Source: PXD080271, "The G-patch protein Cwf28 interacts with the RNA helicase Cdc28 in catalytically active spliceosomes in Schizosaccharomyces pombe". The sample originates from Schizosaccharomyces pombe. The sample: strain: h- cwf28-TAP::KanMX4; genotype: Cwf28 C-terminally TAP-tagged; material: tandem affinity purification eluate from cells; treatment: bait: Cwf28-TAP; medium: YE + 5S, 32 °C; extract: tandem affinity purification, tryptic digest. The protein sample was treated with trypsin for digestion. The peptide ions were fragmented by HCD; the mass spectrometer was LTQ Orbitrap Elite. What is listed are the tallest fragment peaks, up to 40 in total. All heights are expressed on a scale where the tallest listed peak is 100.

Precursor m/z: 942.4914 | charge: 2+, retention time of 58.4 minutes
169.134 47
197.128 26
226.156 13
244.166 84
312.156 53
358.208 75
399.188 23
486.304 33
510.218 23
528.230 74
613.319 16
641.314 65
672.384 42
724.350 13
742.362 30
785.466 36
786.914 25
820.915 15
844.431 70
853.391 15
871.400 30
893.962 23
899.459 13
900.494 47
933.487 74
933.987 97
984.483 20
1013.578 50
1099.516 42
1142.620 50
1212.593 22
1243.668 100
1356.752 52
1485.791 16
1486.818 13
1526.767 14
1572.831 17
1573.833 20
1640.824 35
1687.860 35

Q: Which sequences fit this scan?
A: PVDSELTELDIWKNPK
Posterior probability: 99%
Also possible: -

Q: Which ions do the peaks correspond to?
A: y_10 1243.668, parent-H2O^2+ isotope 933.987, y_2 244.166, y_3 358.208, b_5 528.230, parent-H2O^2+ 933.487, y_14^2+ 844.431, b_6 641.314, b_3 312.156, y_11 1356.752, y_9 1142.620, y_8 1013.578, y_7 900.494, a_2 169.134, b_10 1099.516, y_5 672.384, y_6 785.466, b_14 1640.824, y_14 1687.860, y_4 486.304, b_8 871.400, b_7 742.362, b_2 197.128, y_13^2+ 786.914, b_5-H2O 510.218, y_15^2+ 893.962, b_4 399.188, b_11 1212.593, y_13 isotope 1573.833, b_9 984.483, y_13 1572.831, y_12 1485.791, a_6 613.319, b_8-H2O 853.391, b_14^2+ 820.915, b_13 1526.767, b_7-H2O 724.350, y_2-H2O 226.156

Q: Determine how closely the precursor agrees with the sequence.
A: Calc. m/z 942.4911, error +0.3 ppm.

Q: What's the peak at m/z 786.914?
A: The identity of the m/z 786.914 peak is y_13^2+: the last 13 residues (SELTELDIWKNPK), charge 2+.

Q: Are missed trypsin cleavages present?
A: Count: 1. Location: after K13.

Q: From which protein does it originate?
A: Pre-mRNA-splicing factor cwf28 (cwf28, O43031), residues 231 to 246.